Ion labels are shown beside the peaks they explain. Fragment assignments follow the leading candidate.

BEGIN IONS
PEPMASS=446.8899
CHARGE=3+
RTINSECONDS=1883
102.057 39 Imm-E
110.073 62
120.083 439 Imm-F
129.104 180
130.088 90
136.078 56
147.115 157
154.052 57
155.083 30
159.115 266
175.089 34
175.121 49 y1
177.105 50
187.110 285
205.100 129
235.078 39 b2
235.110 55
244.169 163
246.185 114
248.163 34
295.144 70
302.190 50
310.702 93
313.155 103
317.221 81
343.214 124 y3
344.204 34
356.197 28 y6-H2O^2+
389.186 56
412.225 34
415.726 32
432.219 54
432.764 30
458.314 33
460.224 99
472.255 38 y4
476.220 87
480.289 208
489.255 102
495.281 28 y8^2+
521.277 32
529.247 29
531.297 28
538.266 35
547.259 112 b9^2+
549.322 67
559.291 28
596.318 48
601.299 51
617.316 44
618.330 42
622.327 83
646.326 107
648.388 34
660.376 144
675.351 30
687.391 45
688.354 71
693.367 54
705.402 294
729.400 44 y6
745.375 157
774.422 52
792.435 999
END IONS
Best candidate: M[Oxidation]SDFIEKEPAR - fairly confident
Share of listed intensity explained: 15%; Bond coverage: 7 of 10
Likely co-fragmented peptide: FGAQGGMPK (2+, m/z 446.73): 147.115 -> y1 | 205.100 -> b2 | 244.169 -> y2 | 489.255 -> y5 | 617.316 -> y6 | 688.354 -> y7 | 745.375 -> y8

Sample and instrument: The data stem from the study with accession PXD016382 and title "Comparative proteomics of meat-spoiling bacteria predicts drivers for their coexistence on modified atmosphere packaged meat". Sample conditions: material: bacterial cells; medium: meat simulation medium; time: exponential growth phase. Proteins were digested with trypsin. Which instrument and fragmentation? Q Exactive HF-X and HCD.